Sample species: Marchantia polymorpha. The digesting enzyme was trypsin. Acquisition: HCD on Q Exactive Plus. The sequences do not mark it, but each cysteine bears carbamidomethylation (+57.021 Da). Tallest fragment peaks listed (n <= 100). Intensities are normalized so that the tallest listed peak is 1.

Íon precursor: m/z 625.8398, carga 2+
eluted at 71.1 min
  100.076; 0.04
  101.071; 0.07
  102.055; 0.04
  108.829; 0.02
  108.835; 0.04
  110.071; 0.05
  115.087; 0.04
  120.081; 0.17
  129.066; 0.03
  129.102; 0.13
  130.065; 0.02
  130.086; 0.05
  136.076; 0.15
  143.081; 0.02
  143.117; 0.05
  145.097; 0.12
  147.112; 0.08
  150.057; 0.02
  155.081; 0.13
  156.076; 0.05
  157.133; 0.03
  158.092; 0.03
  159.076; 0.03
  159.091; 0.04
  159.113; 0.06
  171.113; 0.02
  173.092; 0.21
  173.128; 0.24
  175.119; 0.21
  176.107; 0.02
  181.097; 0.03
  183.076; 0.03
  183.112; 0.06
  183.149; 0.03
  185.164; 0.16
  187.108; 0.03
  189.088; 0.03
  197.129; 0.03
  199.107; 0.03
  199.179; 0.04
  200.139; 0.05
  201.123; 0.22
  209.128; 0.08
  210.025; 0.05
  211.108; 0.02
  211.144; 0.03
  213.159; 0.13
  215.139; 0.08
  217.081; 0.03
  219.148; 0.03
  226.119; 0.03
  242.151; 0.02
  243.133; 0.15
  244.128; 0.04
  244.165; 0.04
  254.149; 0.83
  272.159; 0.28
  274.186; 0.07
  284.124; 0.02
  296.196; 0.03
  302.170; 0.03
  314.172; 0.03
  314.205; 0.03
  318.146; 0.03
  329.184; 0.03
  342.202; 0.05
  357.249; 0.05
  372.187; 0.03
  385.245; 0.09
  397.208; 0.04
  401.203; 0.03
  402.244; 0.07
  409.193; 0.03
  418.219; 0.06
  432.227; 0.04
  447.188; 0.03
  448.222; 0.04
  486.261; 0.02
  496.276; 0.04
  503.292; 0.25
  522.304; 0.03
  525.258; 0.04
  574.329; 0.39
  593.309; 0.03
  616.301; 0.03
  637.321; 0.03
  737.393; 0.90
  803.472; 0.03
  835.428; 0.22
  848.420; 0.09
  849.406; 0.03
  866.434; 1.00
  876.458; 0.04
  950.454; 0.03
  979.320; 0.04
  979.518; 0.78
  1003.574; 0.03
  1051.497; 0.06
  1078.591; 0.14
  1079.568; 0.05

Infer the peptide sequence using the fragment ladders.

The precursor's neutral mass is 1249.665 Da, given m/z 625.8398 and charge 2+.

y series, C-terminal residue first, counted from water plus a proton (19.018):
y1 175.119: +156.101 = R
y2 274.186: +99.067 = V
y3 402.244: +128.058 = Q
y4 503.292: +101.048 = T
y5 574.329: +71.037 = A
y6 737.393: +163.064 = Y
y7 866.434: +129.041 = E
y8 979.518: +113.084 = L/I
y9 1078.591: +99.073 = V
Remaining mass between the last y ion and MH+: 172.08 = tentatively A + T, order unknown

From the N-terminus, the b series, with one proton (1.007) as its origin:
b2 173.092: +172.085 = tentatively A + T, order unknown
b3 272.159: +99.067 = V
b4 385.245: +113.086 = L/I

From these steps alone: <gap 172.085>VLEYATQVR. Mass does not tell L from I, so L stands for either.

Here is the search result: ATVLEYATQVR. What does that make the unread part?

The gap of 172.085 is AT, calculated 172.085.
Calculated mass 1249.667 Da; observed 1249.665 Da.

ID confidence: 0.99
Ion assignments:
  101.071 Q immonium
  102.055 E immonium
  136.076 Y immonium
  145.097 a2
  155.081 b2-H2O
  158.092 y1-NH3
  173.092 b2
  173.128 internal TV-CO
  175.119 y1
  183.112 internal TV-H2O
  185.164 internal VL-CO
  201.123 internal TV
  213.159 internal VL
  215.139 internal LE-CO
  243.133 internal LE
  244.165 a3
  254.149 b3-H2O
  272.159 b3
  274.186 y2
  296.196 internal TVL-H2O
  314.205 internal TVL
  329.184 internal TQV
  342.202 internal VLE
  357.249 a4
  385.245 b4
  402.244 y3
  486.261 y4-NH3
  496.276 b5-H2O
  503.292 y4
  574.329 y5
  737.393 y6
  848.420 y7-H2O
  849.406 y7-NH3
  866.434 y7
  979.518 y8
  1078.591 y9